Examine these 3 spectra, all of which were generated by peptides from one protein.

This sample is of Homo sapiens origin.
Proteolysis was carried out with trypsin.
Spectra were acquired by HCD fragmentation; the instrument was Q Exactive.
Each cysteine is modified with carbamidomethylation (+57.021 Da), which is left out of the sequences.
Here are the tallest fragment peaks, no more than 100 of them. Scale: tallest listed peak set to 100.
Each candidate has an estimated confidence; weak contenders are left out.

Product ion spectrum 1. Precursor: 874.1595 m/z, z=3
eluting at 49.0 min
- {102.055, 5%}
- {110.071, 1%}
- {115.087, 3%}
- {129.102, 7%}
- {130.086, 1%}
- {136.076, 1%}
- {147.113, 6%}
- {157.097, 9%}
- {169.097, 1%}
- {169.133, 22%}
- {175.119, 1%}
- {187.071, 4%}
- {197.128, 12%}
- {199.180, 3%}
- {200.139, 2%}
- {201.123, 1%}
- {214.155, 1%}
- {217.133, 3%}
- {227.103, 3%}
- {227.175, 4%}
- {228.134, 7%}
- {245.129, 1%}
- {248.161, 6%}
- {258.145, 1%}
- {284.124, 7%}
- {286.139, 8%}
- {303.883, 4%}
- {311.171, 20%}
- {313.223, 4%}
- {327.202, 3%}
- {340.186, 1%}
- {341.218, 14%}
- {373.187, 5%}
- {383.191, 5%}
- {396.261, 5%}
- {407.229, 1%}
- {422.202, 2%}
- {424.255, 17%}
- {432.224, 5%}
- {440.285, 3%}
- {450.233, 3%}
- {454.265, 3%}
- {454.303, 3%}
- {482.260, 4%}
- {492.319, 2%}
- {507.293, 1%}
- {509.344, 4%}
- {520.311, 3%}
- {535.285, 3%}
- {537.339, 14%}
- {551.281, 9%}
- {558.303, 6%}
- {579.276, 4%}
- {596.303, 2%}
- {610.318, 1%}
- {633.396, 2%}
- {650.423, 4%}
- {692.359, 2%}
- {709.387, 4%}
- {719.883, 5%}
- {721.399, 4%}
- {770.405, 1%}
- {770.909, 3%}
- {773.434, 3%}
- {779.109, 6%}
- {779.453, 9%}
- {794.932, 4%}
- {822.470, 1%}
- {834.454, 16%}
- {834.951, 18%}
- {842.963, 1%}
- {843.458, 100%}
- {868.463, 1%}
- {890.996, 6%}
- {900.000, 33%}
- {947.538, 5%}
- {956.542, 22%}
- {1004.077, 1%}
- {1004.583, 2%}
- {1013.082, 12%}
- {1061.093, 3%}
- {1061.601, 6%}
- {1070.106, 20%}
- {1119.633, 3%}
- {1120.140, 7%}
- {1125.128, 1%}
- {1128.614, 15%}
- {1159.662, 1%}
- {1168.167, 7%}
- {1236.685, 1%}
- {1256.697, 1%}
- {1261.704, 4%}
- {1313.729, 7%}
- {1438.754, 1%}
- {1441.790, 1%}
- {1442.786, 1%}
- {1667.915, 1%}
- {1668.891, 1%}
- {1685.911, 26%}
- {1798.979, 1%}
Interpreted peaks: 147.11 = y1; 248.16 = y2; 450.23 = y3; 551.28 = y4; 1128.61 = y9; 1313.73 = y11; 1441.79 = y12; 721.40 = y12^2+; 794.93 = y13^2+; 1685.91 = y14; 843.46 = y14^2+; 1798.98 = y15; 900.00 = y15^2+; 956.54 = y16^2+; 1013.08 = y17^2+; 1070.11 = y18^2+; 1119.63 = y19^2+; 1168.17 = y20^2+; 779.11 = y20^3+; 157.10 = b2; 286.14 = b3; 383.19 = b4; 482.26 = b5; 596.30 = b6; 709.39 = b7; 822.47 = b8; 130.09 = y1-17; 432.22 = y3-18; 1668.89 = y14-17; 834.45 = y14-18^2+; 834.95 = y14-17^2+; 891.00 = y15-18^2+; 947.54 = y16-18^2+; 1004.08 = y17-18^2+; 1061.09 = y18-18^2+; 1061.60 = y18-17^2+; 1159.66 = y20-17^2+; 579.28 = b6-17; 692.36 = b7-17; 129.10 = a2; 258.15 = a3; 454.27 = a5; 169.13 = internal PV-28; 187.07 = internal GE; 197.13 = internal PV; 199.18 = internal LL-28; 200.14 = internal NL-28; 201.12 = internal VT; 217.13 = internal PF-28; 227.10 = internal EP; 227.18 = internal LL; 228.13 = internal NL; 245.13 = internal PF; 284.12 = internal GEP; 311.17 = internal PVN; 327.20 = internal VNL; 341.22 = internal NLL; 373.19 = internal PFQ; 424.26 = internal PVNL; 440.29 = internal VNLL; 454.30 = internal NLLI; 537.34 = internal PVNLL; 558.30 = internal PFQGK; 650.42 = internal PVNLLI; 102.06 = imm. E; 1004.58 = y17-18^2+ M+1; 1120.14 = y19^2+ M+1; 1442.79 = y12 M+1
Possible peptides:
1) VGEPVNLLIPFQGKPRPQVTW[Oxidation]TK (0.90)

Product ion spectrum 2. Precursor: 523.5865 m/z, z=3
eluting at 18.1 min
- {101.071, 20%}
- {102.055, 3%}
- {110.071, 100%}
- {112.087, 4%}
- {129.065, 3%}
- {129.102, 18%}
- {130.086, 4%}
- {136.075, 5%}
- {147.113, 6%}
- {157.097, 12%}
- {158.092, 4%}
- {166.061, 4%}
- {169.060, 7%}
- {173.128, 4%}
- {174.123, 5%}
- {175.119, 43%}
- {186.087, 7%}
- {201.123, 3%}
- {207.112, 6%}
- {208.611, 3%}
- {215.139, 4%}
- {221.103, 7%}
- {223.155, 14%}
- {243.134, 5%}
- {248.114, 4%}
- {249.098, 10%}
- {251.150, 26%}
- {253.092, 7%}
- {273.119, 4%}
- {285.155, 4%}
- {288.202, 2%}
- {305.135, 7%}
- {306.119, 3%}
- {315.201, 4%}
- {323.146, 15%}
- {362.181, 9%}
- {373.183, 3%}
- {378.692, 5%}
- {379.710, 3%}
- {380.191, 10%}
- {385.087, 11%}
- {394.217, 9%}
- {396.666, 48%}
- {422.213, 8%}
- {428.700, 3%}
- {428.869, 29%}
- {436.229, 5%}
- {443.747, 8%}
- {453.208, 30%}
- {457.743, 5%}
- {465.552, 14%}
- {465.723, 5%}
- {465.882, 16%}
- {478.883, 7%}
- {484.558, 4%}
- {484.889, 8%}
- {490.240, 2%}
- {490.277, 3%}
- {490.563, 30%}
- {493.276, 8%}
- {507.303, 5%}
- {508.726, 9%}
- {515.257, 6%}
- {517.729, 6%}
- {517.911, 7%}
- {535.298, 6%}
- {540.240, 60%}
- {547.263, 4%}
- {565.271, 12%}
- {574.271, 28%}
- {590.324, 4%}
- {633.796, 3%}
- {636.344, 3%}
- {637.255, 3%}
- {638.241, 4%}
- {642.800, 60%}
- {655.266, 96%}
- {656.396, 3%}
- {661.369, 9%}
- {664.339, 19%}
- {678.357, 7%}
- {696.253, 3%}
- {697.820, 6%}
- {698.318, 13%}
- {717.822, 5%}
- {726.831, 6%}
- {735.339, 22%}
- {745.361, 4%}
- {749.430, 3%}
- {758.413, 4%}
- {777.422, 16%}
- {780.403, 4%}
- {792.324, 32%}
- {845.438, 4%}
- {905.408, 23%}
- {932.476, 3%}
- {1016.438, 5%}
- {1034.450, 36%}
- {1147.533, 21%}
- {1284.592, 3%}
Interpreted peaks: 175.12 = y1; 453.21 = y3; 540.24 = y4; 655.27 = y5; 792.32 = y6; 396.67 = y6^2+; 905.41 = y7; 1034.45 = y8; 517.73 = y8^2+; 1147.53 = y9; 574.27 = y9^2+; 1284.59 = y10; 642.80 = y10^2+; 428.87 = y10^3+; 735.34 = y12^2+; 490.56 = y12^3+; 157.10 = b2; 285.16 = b3; 422.21 = b4; 535.30 = b5; 664.34 = b6; 777.42 = b7; 457.74 = b8^2+; 515.26 = b9^2+; 697.82 = b12^2+; 158.09 = y1-17; 273.12 = y2-17; 637.26 = y5-18; 638.24 = y5-17; 1016.44 = y8-18; 508.73 = y8-18^2+; 565.27 = y9-18^2+; 633.80 = y10-18^2+; 698.32 = y11-17^2+; 726.83 = y12-17^2+; 129.10 = a2; 394.22 = a4; 507.30 = a5; 636.34 = a6; 749.43 = a7; 517.91 = precursor-17^3+; 186.09 = internal GQ; 215.14 = internal LQ[Deamidated]-28; 223.16 = internal HL-28; 243.13 = internal LQ[Deamidated]; 251.15 = internal HL; 253.09 = internal HD; 323.15 = internal GQH; 380.19 = internal HLQ[Deamidated]; 436.23 = internal GQHL; 493.28 = internal HLQ[Deamidated]L; 101.07 = imm. Q; 110.07 = imm. H; 112.09 = imm. R-17; 136.08 = imm. Y
Possible peptides:
1) VGQHLQ[Deamidated]LHDSYDR (0.99)

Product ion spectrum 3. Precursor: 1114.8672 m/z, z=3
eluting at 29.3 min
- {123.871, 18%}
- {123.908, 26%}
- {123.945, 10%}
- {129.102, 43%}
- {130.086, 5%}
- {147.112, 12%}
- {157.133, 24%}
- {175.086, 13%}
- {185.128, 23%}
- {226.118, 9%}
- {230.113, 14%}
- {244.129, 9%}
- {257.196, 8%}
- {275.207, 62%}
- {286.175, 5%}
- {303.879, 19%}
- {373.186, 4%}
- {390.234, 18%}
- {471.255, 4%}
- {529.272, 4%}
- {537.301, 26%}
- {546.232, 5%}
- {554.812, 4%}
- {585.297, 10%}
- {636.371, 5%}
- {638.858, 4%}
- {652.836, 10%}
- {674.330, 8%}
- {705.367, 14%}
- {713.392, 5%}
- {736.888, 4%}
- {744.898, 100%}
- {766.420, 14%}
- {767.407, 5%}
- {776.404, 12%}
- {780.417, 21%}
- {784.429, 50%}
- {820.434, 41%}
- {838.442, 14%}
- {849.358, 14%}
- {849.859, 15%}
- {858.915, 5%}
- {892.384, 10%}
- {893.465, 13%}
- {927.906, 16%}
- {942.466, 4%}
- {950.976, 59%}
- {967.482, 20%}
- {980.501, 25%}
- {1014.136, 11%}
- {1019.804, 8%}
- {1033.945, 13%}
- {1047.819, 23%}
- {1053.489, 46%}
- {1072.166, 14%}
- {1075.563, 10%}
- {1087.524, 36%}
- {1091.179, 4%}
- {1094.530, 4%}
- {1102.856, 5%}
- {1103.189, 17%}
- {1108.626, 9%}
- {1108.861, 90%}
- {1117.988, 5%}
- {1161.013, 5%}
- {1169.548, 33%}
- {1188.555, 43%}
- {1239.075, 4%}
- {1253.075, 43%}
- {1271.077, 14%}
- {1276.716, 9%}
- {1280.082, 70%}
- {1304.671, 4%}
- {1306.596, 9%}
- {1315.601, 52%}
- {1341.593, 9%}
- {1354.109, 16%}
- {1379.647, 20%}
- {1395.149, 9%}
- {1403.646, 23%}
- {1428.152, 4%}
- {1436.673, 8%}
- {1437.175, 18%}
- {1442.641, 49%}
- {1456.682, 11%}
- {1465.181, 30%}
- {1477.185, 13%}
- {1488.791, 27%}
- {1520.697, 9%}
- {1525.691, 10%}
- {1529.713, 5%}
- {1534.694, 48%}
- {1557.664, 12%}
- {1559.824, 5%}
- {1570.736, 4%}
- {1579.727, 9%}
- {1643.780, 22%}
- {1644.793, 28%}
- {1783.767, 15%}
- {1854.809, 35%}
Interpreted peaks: 147.11 = y1; 275.21 = y2; 390.23 = y3; 537.30 = y4; 636.37 = y5; 838.44 = y6; 967.48 = y7; 1169.55 = y9; 1341.59 = y11; 1442.64 = y12; 1557.66 = y13; 1783.77 = y15; 892.38 = y15^2+; 1854.81 = y16; 927.91 = y16^2+; 1033.95 = y18^2+; 1117.99 = y20^2+; 1280.08 = y23^2+; 1315.60 = y24^2+; 1379.65 = y25^2+; 1436.67 = y26^2+; 1465.18 = y27^2+; 1019.80 = y28^3+; 1579.73 = y29^2+; 1053.49 = y29^3+; 1091.18 = y30^3+; 185.13 = b2; 286.18 = b3; 471.26 = b5; 585.30 = b6; 713.39 = b7; 784.43 = b8; 1108.63 = b11; 554.81 = b11^2+; 1276.72 = b13; 638.86 = b13^2+; 1488.79 = b15; 744.90 = b15^2+; 1559.82 = b16; 780.42 = b16^2+; 893.47 = b18^2+; 950.98 = b19^2+; 1087.52 = b22^2+; 1188.56 = b24^2+; 1253.08 = b25^2+; 1354.11 = b26^2+; 1403.65 = b27^2+; 1477.19 = b28^2+; 1534.69 = b29^2+; 129.10 = y1-18; 130.09 = y1-17; 257.20 = y2-18; 820.43 = y6-18; 1271.08 = y23-18^2+; 1306.60 = y24-18^2+; 1428.15 = y26-17^2+; 1520.70 = y28-17^2+; 1570.74 = y29-18^2+; 766.42 = b8-18; 767.41 = b8-17; 942.47 = b19-17^2+; 1525.69 = b29-18^2+; 157.13 = a2; 1108.86 = precursor-18^3+; 230.11 = internal TQ; 244.13 = internal DK; 1437.18 = y26^2+ M+1
Possible peptides:
1) AITQGNKAPARPAPDAPEDTGDSDEW[Oxidation]VFDKK (0.90)

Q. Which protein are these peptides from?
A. Myosin-binding protein C, cardiac-type (MYBPC3, Q14896).

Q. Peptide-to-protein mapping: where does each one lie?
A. VGQHLQLHDSYDR (203-215), AITQGNKAPARPAPDAPEDTGDSDEWVFDKK (686-716), VGEPVNLLIPFQGKPRPQVTWTK (987-1009).

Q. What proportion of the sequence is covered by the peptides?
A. covered=67; length=1274 residues; coverage=5%